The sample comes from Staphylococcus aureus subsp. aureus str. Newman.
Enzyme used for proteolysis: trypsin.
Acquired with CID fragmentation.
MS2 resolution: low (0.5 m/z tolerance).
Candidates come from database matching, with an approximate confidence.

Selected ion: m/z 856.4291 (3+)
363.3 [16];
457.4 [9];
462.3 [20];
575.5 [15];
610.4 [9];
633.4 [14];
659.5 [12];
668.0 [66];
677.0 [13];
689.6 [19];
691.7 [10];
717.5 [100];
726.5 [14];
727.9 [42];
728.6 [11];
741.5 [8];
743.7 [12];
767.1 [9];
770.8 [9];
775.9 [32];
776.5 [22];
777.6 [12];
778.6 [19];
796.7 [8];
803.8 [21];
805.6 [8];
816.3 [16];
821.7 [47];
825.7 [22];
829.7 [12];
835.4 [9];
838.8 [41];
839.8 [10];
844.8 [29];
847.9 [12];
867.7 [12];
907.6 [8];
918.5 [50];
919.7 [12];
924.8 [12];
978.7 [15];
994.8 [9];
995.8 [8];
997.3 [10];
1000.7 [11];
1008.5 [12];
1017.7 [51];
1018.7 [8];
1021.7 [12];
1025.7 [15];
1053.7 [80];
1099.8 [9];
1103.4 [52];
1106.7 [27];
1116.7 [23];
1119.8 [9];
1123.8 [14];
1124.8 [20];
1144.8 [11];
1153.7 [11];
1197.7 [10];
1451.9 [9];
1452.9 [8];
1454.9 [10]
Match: DLSNAGAH[+57.0215]VVDESVVVDNNIVTSR
Confidence: 0.25
Could also be: [+57.0215]-DLSNAGAHVVDESVVVDNNIVTSR 0.20
The doubt is over which residue is modified.
Measured neutral mass: 2566.265 Da
Interpreted peaks (first sequence): 363.3 y3; 462.3 y4; 575.5 y5; 689.6 y6; 803.8 y7; 918.5 y8; 1017.7 y9; 1116.7 y10; 1021.7 b10; 633.4 b12++; 677.0 b13++; 1451.9 b14; 726.5 b14++; 775.9 b15++; 825.7 b16++; 1053.7 b20++; 1103.4 b21++; 1153.7 b22++; 1000.7 y9-NH3; 1099.8 y10-NH3; 668.0 b13-H2O++; 717.5 b14-H2O++; 767.1 b15-H2O++; 1144.8 b22-H2O++; 919.7 y8 M+1; 1018.7 y9 M+1; 1452.9 b14 M+1